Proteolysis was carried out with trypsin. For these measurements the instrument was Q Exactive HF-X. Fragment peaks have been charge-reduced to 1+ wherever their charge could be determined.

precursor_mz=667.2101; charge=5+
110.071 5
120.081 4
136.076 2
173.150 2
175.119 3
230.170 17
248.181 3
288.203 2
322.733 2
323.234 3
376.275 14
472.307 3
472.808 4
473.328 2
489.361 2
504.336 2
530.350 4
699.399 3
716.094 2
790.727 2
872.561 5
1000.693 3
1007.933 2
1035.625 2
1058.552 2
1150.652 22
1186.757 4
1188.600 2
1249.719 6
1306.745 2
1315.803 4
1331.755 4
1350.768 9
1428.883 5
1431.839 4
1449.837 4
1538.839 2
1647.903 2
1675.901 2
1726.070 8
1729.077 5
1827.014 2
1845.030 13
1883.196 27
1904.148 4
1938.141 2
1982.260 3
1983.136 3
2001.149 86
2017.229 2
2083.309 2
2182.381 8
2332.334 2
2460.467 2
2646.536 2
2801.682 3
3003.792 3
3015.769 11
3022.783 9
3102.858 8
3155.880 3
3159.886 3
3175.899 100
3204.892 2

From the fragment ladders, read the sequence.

Neutral mass 3331.014 Da (precursor m/z 667.2101, 5+).

From a start of water plus a proton (19.018), the y ions read from the C-terminal end:
y1 376.275: +357.257 = K(+229.16)
y2 473.328: +97.053 = P
y3 530.350: +57.022 = G
y5 1000.693: +470.343 = tentatively K(+229.16) + L/I, order unknown
y ion 1186.757: +186.064 = tentatively W, or A + D, or E + G, order unknown
y ion 1315.803: +129.046 = E
y ion 1428.883: +113.080 = L/I
y ion 1883.196: +454.313 = tentatively K(+229.16) + P, order unknown
y ion 1982.260: +99.064 = V
y ion 2083.309: +101.049 = T
y ion 2182.381: +99.072 = V
y ion 2460.467: +278.086 = tentatively D + Y, or M + M(+15.99), order unknown
y ion 2646.536: +186.069 = tentatively W, or A + D, or E + G, order unknown
y ion 3003.792: +357.256 = K(+229.16)
Subtracting the last y ion from MH+: 328.23 = V with the terminal +229.16

b series | from N-terminus | start H+ (1.007):
b ion 872.561: +871.554 = a gap, left open
b ion 1035.625: +163.064 = Y
b ion 1150.652: +115.027 = D
b ion 1249.719: +99.067 = V
b ion 1350.768: +101.049 = T
b ion 1449.837: +99.069 = V
b ion 1904.148: +454.311 = tentatively K(+229.16) + P, order unknown
b ion 2017.229: +113.081 = L/I
b ion 2332.334: +315.105 = tentatively E + W, order unknown

The steps fix [TMT6plex]-VK[TMT6plex]<gap 186.069>YDVTV<gap 454.311>LE<gap 186.064><gap 470.343>GPK[TMT6plex], where a mass stands for residues that they leave open. Leu and Ile weigh the same, so both are written L.

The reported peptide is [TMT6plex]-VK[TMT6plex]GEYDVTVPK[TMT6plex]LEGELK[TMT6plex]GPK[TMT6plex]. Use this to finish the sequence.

186.069: GE, 186.064 by calculation
454.311: PK[TMT6plex], 454.311 by calculation
186.064: GE, 186.064 by calculation
470.343: LK[TMT6plex], 470.342 by calculation
Calculated mass 3331.014 Da; observed 3331.014 Da.

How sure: very high, 99%
Assignments: 376.28 y1, 473.33 y2, 530.35 y3, 1000.69 y5, 1186.76 y7, 1315.80 y8, 1428.88 y9, 1883.20 y11, 1982.26 y12, 2083.31 y13, 2182.38 y14, 2460.47 y16, 2646.54 y18, 3003.79 y19, 872.56 b4, 1035.63 b5, 1150.65 b6, 1249.72 b7, 1350.77 b8, 1449.84 b9, 1904.15 b11, 2017.23 b12, 716.09 b13(3+), 2332.33 b15, 136.08 imm. Y, 230.17 cleaved tag